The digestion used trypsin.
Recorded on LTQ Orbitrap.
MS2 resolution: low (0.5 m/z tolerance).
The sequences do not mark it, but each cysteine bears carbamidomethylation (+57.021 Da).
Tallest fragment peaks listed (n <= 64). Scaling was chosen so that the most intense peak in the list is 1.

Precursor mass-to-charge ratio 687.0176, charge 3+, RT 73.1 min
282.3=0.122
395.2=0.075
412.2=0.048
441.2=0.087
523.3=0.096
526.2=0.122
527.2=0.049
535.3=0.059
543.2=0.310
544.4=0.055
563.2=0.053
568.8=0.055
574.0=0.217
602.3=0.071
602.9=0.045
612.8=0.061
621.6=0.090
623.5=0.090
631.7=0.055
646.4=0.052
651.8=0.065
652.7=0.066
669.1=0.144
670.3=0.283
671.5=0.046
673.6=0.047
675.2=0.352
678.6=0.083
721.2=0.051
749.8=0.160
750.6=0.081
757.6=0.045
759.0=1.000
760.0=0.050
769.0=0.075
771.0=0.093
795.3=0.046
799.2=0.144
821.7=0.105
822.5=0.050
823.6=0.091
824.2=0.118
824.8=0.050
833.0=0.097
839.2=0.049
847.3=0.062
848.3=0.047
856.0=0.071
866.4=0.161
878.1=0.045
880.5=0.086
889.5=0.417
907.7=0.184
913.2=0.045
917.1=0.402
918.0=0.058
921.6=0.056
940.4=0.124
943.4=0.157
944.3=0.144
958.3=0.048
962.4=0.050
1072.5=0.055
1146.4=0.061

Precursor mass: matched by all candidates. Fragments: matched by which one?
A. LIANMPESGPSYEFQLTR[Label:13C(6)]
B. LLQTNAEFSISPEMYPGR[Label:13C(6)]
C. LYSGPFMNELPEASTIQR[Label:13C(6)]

Choose A, LIANMPESGPSYEFQLTR[Label:13C(6)]. Tally of matched b and y ions: 17 for A, 1 for B and 4 for C.

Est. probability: 99%
Ions assigned: 759.0 -> y13^2 | 889.5 -> b16^2 | 917.1 -> y16^2 | 543.2 -> b5 | 670.3 -> y5 | 574.0 -> y9^2 | 749.8 -> y13-H2O^2 | 940.4 -> b17^2 | 526.2 -> b5-NH3 | 833.0 -> b15^2 | 523.3 -> y4 | 880.5 -> b16-H2O^2 | 769.0 -> b14^2 | 395.2 -> y3 | 602.3 -> y10^2 | 1146.4 -> y9 | 544.4 -> b5+i | 962.4 -> y7 | 527.2 -> b5-NH3+i | 412.2 -> b4 | 671.5 -> y5+i